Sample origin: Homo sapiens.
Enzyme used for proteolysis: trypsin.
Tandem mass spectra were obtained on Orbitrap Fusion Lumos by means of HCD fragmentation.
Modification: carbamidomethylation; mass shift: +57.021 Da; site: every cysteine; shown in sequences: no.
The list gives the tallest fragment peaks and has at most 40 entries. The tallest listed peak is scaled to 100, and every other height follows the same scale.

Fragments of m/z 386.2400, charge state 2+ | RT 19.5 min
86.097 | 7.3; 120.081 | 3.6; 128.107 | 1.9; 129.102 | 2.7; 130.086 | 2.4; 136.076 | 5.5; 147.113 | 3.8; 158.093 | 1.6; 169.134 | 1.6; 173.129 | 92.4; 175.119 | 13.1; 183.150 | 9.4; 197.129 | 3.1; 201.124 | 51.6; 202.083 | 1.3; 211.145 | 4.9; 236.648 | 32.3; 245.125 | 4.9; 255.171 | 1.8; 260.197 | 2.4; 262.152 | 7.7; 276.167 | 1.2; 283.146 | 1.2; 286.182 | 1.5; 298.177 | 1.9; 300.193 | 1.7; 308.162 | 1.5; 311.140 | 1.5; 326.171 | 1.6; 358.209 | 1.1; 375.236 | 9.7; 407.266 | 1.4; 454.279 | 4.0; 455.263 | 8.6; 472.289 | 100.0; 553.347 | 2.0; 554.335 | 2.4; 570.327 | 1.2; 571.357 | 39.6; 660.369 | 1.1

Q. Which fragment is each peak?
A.
y1 +R: 175.12
y2 +S: 262.15
y3 +I: 375.24
y4 +P: 472.29
y4++: 236.65
y5 +V: 571.36
y5++: 286.18
b2 +SI: 201.12
b3 +V: 300.19
y1-NH3: 158.09
y2-NH3: 245.13
y3-NH3: 358.21
y4-H2O: 454.28
y4-NH3: 455.26
y5-H2O: 553.35
y5-NH3: 554.34
a2: 173.13
internal VP-CO: 169.13
internal PI-CO: 183.15
internal VP: 197.13
internal PI: 211.15
internal PIS: 298.18
L/I immonium: 86.10

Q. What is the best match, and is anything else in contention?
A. SIVPISR - 95%

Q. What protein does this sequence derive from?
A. Protein XRP2 (RP2, O75695), residues 219 to 225.